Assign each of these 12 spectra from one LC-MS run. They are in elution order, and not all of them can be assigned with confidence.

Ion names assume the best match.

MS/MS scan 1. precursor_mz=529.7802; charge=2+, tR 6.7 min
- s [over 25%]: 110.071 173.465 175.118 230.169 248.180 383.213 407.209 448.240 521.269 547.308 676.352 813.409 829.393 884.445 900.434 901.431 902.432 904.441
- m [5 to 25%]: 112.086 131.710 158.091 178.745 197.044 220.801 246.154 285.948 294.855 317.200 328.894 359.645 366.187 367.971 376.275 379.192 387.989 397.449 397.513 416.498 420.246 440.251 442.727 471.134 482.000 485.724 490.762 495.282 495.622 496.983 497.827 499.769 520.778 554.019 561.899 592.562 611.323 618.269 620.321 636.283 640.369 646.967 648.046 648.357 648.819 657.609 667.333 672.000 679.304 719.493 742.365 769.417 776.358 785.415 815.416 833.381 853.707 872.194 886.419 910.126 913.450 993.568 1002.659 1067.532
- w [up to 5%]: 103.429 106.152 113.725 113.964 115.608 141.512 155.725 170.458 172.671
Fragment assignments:
- 175.118: y1
- 246.154: y2
- 383.213: y3
- 611.323: y5
- 742.365: y6
- 317.200: b1
- 448.240: b2
- 547.308: b3
- 676.352: b4
- 813.409: b5
- 407.209: b5^2
- 884.445: b6
- 442.727: b6^2
- 158.091: y1-NH3
- 366.187: y3-NH3
- 420.246: a2
- 648.357: a4
- 785.415: a5
- 520.778: prec-H2O^2
- 521.269: prec-NH3^2
- 110.071: H immonium
- 112.086: R-NH3 immonium
- 230.169: tag ion
Interpretation: (+229.16)-SMVEHAR
Chance of being right: 0.90
Formula: C41[13C]4H76N13[15N]O13S
Theoretical neutral mass: 1057.5542 Da
Error: -7.8 ppm
Taxon: Chaetomium thermophilum
Observed mass: 1057.546 Da

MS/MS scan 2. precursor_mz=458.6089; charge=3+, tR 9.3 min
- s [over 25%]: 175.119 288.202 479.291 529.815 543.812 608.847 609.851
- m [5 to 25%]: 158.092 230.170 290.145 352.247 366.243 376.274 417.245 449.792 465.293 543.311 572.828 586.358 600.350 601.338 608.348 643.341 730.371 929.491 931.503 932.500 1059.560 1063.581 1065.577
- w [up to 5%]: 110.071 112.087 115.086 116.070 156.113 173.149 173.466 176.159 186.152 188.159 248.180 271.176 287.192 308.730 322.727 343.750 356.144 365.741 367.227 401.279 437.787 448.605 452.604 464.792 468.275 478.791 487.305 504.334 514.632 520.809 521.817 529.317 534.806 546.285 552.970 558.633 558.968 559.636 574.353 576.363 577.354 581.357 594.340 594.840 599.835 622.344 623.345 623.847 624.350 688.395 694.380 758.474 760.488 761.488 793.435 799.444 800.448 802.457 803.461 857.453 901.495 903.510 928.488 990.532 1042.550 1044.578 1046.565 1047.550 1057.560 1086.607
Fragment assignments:
- 175.119: y1
- 288.202: y2
- 417.245: y3
- 546.285: y4
- 643.341: y5
- 730.371: y6
- 287.192: b1
- 322.727: b2^2
- 366.243: b3^2
- 479.291: b5^2
- 1086.607: b6
- 543.812: b6^2
- 600.350: b7^2
- 158.092: y1-NH3
- 271.176: y2-NH3
- 534.806: b6-H2O^2
- 452.604: prec-H2O^3
- 356.144: PEE internal
- 112.087: R-NH3 immonium
- 230.170: tag ion
Interpretation: (+229.16)-GK(+229.16)SPEEIR
Chance of being right: 0.99
Formula: C54[13C]8H106N14[15N]2O18
Theoretical neutral mass: 1372.8080 Da
Error: -2.3 ppm
Taxon: Chaetomium thermophilum
Observed mass: 1372.805 Da

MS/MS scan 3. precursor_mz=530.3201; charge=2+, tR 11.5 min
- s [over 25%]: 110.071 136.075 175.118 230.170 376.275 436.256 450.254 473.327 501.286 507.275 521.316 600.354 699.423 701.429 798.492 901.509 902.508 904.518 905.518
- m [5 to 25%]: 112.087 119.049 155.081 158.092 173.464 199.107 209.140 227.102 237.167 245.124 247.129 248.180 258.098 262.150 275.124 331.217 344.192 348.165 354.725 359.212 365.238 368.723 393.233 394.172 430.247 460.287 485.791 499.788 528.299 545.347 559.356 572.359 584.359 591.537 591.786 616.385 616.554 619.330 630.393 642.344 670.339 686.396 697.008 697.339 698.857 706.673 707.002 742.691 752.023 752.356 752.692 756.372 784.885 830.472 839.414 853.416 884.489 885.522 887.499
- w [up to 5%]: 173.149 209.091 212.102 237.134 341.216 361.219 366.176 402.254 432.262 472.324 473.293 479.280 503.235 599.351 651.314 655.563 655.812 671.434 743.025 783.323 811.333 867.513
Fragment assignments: -
Interpretation: no peptide assigned
Observed mass: 1058.626 Da

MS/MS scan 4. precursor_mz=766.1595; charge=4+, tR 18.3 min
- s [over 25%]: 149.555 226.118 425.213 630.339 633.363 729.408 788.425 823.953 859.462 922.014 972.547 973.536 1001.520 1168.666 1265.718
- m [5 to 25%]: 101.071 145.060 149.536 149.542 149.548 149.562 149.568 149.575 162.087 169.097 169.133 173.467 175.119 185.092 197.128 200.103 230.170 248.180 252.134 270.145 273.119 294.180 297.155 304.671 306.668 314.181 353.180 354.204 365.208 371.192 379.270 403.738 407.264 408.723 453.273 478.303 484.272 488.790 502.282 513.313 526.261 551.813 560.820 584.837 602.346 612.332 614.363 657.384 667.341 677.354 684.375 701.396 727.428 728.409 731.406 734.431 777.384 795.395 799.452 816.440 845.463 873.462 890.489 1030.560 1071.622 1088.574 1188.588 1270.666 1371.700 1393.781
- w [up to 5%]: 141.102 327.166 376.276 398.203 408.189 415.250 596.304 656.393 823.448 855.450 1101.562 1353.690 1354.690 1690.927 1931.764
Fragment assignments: -
Interpretation: no peptide assigned
Observed mass: 3060.609 Da
Some peaks fit a peptide that may have been co-isolated: (+229.16)-NASQVSGQPATTPQAQPPVIASSTPLQR, charge 4, m/z 765.91; its peaks: y1 175.119, b2 415.250, b3 502.282, y4 513.313, y5 614.363, b4 630.339, y6 701.396, b5 729.408, y7 788.425, b6 816.440, y8 859.462, b7 873.462, y9 972.547, b8 1001.520, y10 1071.622, y11 1168.666, y12 1265.718, b11 1270.666, b12 1371.700, y13 1393.781

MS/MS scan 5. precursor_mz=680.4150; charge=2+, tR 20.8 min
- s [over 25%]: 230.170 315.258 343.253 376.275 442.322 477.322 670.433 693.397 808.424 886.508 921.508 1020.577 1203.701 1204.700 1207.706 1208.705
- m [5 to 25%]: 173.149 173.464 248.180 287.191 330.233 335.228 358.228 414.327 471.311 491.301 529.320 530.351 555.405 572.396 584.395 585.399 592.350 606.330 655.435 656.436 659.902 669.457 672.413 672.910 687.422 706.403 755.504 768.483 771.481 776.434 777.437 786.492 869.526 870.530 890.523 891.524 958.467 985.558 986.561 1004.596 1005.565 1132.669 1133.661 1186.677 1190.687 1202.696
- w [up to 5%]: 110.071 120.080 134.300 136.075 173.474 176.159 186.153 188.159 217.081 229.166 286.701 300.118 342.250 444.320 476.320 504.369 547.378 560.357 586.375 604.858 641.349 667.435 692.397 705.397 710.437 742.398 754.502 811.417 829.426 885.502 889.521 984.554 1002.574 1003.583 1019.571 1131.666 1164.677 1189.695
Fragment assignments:
- 376.275: y1
- 491.301: y2
- 606.330: y3
- 705.397: y4
- 776.434: y5
- 889.521: y6
- 287.191: b1
- 358.228: b2
- 471.311: b3
- 584.395: b4
- 655.435: b5
- 754.502: b6
- 869.526: b7
- 984.554: b8
- 330.233: a2
- 230.170: tag ion
Interpretation: (+229.16)-GALIAVDDK(+229.16)
Chance of being right: 0.90
Formula: C55[13C]8H108N12[15N]2O18
Theoretical neutral mass: 1358.8175 Da
Error: -1.5 ppm
Taxon: Chaetomium thermophilum
Observed mass: 1358.815 Da

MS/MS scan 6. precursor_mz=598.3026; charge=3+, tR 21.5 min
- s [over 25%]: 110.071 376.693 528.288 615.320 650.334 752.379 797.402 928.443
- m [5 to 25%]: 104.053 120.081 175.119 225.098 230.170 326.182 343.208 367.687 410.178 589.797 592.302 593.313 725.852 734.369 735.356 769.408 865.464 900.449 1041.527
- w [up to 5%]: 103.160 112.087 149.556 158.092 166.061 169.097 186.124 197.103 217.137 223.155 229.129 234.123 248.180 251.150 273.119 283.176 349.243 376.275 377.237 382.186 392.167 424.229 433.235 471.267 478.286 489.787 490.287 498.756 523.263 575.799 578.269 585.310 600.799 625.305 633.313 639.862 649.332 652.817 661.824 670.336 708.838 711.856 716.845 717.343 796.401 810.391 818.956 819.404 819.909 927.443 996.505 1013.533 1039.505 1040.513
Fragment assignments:
- 175.119: y1
- 343.208: y3
- 471.267: y4
- 528.288: y5
- 615.320: y6
- 752.379: y7
- 376.693: y7^2
- 865.464: y8
- 433.235: y8^2
- 996.505: y9
- 498.756: y9^2
- 600.799: y11^2
- 708.838: y13^2
- 377.237: b1
- 478.286: b2
- 593.313: b3
- 650.334: b4
- 797.402: b5
- 928.443: b6
- 1041.527: b7
- 589.797: b8^2
- 633.313: b9^2
- 661.824: b10^2
- 725.852: b11^2
- 158.092: y1-NH3
- 229.129: y2-NH3
- 326.182: y3-NH3
- 734.369: y7-H2O
- 735.356: y7-NH3
- 367.687: y7-H2O^2
- 424.229: y8-H2O^2
- 652.817: b10-H2O^2
- 716.845: b11-H2O^2
- 717.343: b11-NH3^2
- 349.243: a1
- 769.408: a5
- 900.449: a6
- 1013.533: a7
- 592.302: prec-H2O^3
- 169.097: PA internal
- 197.103: HS-CO internal
- 223.155: IH-CO internal
- 225.098: HS internal
- 251.150: IH internal
- 273.119: SGQ internal
- 410.178: HSGQ internal
- 104.053: M immonium
- 110.071: H immonium
- 112.087: R-NH3 immonium
- 120.081: F immonium
- 230.170: tag ion
Interpretation: (+229.16)-FTDGFMIHSGQPAR
Chance of being right: 0.99
Formula: C77[13C]4H122N21[15N]O22S
Theoretical neutral mass: 1791.8929 Da
Error: -3.9 ppm
Taxon: Chaetomium thermophilum
Observed mass: 1791.886 Da

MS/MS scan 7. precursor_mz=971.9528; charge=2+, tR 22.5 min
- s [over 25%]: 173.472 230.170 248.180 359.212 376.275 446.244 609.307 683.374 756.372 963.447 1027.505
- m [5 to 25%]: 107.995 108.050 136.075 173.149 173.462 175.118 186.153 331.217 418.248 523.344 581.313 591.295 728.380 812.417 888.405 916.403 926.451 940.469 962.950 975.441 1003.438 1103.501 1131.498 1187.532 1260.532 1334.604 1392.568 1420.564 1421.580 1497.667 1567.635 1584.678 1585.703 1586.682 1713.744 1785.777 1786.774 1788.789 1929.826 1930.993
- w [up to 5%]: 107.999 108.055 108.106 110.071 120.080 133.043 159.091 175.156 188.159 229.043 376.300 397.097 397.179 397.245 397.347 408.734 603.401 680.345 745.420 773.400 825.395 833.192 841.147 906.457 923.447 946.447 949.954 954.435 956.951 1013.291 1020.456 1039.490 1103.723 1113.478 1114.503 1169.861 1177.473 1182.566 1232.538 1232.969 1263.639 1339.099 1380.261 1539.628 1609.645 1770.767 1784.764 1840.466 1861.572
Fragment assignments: -
Interpretation: no confident match
Observed mass: 1941.891 Da

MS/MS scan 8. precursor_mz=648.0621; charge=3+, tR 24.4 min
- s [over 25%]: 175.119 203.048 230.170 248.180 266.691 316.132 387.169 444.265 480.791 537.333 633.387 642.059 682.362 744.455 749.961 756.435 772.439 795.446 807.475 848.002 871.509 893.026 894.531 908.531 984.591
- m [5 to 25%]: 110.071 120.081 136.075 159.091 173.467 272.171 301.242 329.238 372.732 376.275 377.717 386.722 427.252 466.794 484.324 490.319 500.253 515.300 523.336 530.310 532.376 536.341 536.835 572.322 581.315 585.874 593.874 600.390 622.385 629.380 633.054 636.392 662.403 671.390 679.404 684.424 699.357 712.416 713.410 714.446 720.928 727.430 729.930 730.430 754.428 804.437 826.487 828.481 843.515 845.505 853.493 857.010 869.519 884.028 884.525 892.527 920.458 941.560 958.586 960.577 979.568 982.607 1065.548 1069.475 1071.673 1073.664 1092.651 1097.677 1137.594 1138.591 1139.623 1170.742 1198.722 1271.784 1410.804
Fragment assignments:
- 175.119: y1
- 532.376: y2
- 266.691: y2^2
- 744.455: y4
- 372.732: y4^2
- 845.505: y5
- 958.586: y6
- 1071.673: y7
- 536.341: y7^2
- 1170.742: y8
- 585.874: y8^2
- 1271.784: y9
- 636.392: y9^2
- 714.446: y11^2
- 749.961: y12^2
- 807.475: y13^2
- 329.238: b1
- 444.265: b2
- 515.300: b3
- 572.322: b4
- 671.390: b5
- 772.439: b6
- 871.509: b7
- 984.591: b8
- 1097.677: b9
- 1198.722: b10
- 1410.804: b12
- 884.525: b13^2
- 727.430: y4-NH3
- 828.481: y5-NH3
- 941.560: y6-NH3
- 754.428: b6-H2O
- 853.493: b7-H2O
- 301.242: a1
- 843.515: a7
- 642.059: prec-H2O^3
- 230.170: tag ion
Interpretation: (+229.16)-VDAGVTVLLTPDK(+229.16)R
Chance of being right: 0.99
Formula: C81[13C]8H154N20[15N]2O25
Theoretical neutral mass: 1941.1665 Da
Error: -1.0 ppm
Taxon: Chaetomium thermophilum
Observed mass: 1941.164 Da

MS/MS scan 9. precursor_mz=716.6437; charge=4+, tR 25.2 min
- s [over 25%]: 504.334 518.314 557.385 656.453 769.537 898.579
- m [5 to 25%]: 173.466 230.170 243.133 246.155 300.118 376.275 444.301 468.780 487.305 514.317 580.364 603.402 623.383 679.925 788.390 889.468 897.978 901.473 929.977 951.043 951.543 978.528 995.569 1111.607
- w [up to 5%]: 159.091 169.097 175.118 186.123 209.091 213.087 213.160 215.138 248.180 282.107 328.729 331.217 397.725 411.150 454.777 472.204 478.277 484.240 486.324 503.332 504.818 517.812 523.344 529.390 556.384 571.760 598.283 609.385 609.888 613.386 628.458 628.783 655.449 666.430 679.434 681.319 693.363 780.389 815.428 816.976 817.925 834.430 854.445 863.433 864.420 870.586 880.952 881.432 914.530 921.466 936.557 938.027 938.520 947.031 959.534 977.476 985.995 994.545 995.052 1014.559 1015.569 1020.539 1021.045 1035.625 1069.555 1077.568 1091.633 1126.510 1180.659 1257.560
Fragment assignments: -
Interpretation: none found
Observed mass: 2862.546 Da

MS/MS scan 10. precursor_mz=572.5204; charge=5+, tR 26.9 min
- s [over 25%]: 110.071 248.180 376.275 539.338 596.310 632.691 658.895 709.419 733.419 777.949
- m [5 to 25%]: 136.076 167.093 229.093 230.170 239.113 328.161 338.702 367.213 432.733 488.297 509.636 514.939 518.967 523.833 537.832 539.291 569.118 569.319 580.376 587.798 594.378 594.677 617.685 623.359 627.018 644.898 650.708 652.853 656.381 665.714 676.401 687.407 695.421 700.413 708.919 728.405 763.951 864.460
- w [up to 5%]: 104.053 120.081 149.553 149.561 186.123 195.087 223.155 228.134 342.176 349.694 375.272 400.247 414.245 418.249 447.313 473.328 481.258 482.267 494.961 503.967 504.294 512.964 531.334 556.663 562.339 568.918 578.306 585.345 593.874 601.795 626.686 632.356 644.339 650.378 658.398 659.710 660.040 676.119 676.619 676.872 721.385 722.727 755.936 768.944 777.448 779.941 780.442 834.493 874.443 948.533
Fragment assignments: -
Interpretation: unidentified
Observed mass: 2857.566 Da

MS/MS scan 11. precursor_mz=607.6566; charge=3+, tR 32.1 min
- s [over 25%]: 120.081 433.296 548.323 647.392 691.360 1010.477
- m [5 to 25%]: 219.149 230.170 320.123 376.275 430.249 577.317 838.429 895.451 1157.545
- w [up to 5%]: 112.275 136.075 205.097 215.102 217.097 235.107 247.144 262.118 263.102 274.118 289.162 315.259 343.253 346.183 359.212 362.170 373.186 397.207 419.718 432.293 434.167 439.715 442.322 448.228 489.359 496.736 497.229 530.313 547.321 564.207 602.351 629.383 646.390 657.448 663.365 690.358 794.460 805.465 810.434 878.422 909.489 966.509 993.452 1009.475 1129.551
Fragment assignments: -
Interpretation: no peptide assigned
Observed mass: 1819.948 Da

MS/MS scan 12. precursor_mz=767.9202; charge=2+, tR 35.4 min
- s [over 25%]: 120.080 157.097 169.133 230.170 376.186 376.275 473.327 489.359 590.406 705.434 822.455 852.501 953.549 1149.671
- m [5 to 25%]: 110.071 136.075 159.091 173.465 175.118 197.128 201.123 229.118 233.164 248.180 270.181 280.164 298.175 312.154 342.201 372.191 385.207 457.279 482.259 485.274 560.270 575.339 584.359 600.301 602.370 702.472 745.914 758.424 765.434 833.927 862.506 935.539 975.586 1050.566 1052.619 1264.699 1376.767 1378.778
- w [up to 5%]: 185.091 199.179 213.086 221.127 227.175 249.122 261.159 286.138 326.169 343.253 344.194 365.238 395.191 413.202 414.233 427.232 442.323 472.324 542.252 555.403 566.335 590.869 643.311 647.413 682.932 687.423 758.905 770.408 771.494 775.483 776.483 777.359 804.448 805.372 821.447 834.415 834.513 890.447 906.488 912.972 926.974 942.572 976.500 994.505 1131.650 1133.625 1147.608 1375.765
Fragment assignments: -
Interpretation: no confident match
Observed mass: 1533.826 Da

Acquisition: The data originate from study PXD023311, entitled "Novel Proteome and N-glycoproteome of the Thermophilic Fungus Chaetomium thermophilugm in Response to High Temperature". Organism: Thermochaetoides thermophila. Experimental condition: strain: CGMCC 3.17990; material: mycelium; medium: CCM medium; time: 3 days growth; temperature: 30, 50 and 55 °C mixed in one TMT set; fraction: 16. Digestion enzyme: trypsin. Fragmentation by HCD; spectra measured on Q Exactive Plus.